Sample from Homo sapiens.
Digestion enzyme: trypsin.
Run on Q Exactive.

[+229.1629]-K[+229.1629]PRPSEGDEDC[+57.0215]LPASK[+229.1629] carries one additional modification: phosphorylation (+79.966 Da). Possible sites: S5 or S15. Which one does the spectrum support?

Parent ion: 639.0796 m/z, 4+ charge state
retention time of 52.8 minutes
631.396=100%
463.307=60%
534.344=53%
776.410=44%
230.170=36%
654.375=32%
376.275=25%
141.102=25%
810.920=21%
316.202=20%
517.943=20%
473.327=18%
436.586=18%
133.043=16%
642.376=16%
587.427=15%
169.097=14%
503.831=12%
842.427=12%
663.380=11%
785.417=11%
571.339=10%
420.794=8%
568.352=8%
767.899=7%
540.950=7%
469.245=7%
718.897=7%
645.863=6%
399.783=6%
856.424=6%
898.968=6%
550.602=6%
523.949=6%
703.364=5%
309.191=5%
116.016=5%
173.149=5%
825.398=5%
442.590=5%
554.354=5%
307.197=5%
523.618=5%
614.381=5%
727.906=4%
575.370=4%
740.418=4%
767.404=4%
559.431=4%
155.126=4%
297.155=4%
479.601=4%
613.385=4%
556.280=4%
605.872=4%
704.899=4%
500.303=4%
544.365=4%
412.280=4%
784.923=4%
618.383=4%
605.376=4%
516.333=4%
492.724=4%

Looking at y2 at 463.307, y3 at 534.344 and y4 at 631.396, the match is with S5, not with S15. The site of modification is S5; the peptide is [+229.1629]-K[+229.1629]PRPS[+79.9663]EGDEDC[+57.0215]LPASK[+229.1629].

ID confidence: 99%
What each peak is:
  133.043 imm C(cam)
  141.102 PA-CO internal
  169.097 PA internal
  230.170 intact tag
  307.197 y4-H2O++
  316.202 y4++
  376.275 y1
  412.280 b3-NH3++
  420.794 b3++
  463.307 y2
  469.245 b8+++
  503.831 b5-H3PO4++
  516.333 y3-H2O
  534.344 y3
  550.602 b10+++
  559.431 a1
  568.352 b6-H3PO4++
  587.427 b1
  613.385 y4-H2O
  631.396 y4
  654.375 b8-H3PO4++
  703.364 b8++
  718.897 b9-H3PO4++
  776.410 b10-H3PO4++
  825.398 b10++
  856.424 b11-H3PO4++